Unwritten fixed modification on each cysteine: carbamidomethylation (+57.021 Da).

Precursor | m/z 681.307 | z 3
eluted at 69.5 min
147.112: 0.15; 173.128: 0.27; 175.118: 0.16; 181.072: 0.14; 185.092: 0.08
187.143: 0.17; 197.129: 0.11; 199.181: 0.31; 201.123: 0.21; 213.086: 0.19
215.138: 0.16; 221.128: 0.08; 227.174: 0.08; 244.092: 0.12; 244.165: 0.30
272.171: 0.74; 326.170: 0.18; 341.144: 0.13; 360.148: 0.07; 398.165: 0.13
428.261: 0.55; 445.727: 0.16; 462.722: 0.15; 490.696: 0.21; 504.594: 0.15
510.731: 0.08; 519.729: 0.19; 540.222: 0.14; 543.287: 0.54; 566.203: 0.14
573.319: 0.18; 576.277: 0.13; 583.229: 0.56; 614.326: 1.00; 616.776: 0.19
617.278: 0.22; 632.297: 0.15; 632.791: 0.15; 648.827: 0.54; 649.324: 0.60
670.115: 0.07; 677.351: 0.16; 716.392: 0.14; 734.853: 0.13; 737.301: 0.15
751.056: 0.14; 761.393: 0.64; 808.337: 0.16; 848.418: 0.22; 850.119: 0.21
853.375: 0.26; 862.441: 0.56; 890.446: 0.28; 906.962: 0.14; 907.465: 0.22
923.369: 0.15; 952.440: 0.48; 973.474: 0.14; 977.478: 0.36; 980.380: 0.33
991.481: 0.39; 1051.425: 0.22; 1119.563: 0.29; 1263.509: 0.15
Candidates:
* (carb)-HLCEPGADGAETFADGVPR (prob. 0.99)
Mods: carbamylation on the N-terminus
Elemental formula: C85H128N26O31S
Monoisotopic mass: 2040.8960 Da
Backbone bonds with an ion: 14 of 18
Observed mass: 2040.899 Da
Order not shown by the fragments: L2-E4, P5-G6, G16-V17
Interpreted peaks: 175.118 is y1, 272.171 is y2, 428.261 is y4, 543.287 is y5, 614.326 is y6, 761.393 is y7, 862.441 is y8, 991.481 is y9, 181.072 is b1, 583.229 is b4, 737.301 is b6, 808.337 is b7, 923.369 is b8, 980.380 is b9, 490.696 is b9^2+, 1051.425 is b10, 973.474 is y9-H2O, 360.148 is b6-H2O^2+, 1263.509 is b12-H2O, 197.129 is int. VP, 244.092 is int. GAD, 341.144 is int. PGAD, 398.165 is int. PGADG

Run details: The sample was obtained from Homo sapiens. Experimental condition: strain: U2OS; treatment: hydroxyurea; time: 24 h; extract: His10-SUMO-2 conjugate purification (denaturing). Protease for the digest: trypsin. Fragmented using HCD.